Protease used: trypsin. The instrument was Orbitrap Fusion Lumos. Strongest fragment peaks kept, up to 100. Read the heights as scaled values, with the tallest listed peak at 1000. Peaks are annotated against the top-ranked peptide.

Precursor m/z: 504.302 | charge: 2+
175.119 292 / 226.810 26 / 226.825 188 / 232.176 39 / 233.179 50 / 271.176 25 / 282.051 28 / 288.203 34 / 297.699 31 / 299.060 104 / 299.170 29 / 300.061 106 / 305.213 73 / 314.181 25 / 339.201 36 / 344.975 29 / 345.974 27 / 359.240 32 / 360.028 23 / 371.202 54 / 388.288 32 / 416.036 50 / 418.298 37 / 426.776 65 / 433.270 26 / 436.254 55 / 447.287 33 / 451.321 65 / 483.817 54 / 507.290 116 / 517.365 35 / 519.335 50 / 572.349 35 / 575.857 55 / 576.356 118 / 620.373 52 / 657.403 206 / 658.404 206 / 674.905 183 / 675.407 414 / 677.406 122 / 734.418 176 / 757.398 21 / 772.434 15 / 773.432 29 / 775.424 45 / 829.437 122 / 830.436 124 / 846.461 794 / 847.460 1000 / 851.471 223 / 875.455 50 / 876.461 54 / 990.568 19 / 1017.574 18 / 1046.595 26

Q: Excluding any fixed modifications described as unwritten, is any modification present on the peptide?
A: Yes. On the peptide: a TMTpro tag on the N-terminus.

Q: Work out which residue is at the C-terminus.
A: Arginine, i.e. R.

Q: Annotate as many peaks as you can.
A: 175.119 is y1; 305.213 is intact tag; 314.181 is y3-NH3; 371.202 is y4-NH3; 436.254 is b1; 507.290 is b2; 572.349 is y6; 620.373 is b3; 734.418 is b5

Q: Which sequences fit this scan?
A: (tmtpro)-MALGGVR
ID confidence: 98%
Other possibilities: none in contention

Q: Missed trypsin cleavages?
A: None.

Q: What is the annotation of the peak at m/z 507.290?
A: The peak at m/z 507.290 comes from b2, that is, the first 2 residues (MA), charge 1+.

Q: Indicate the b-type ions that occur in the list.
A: b1, b2, b3 and b5.